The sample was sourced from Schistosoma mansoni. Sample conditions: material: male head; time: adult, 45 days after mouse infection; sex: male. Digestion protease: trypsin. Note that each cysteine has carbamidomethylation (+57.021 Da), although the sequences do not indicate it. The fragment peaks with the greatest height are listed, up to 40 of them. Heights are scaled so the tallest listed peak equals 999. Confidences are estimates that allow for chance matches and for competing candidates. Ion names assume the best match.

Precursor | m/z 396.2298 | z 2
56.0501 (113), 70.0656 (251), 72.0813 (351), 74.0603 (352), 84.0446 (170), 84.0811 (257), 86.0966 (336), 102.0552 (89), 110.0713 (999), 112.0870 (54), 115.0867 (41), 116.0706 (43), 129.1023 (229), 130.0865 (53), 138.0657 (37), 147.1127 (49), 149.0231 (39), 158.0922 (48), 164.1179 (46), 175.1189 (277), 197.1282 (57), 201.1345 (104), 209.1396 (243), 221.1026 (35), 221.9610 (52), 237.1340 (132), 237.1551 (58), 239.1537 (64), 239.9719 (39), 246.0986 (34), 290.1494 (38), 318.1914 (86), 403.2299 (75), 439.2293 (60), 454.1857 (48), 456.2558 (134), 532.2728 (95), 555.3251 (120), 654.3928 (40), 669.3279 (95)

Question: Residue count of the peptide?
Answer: 7 amino acid residues.

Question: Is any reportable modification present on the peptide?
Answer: No.

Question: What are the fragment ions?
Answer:
ion	m/z
H immonium	110.0713
V immonium	72.0813
y1	175.1189
P immonium	70.0656
a2	209.1396
y4	456.2558
b2	237.1340
y5	555.3251
b3-H2O	318.1914
y4-NH3	439.2293
internal VP	197.1282
R-NH3 immonium	112.0870
y1-NH3	158.0922
y6	654.3928

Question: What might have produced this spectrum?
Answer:
  HVVPPSR [almost certain, 99%]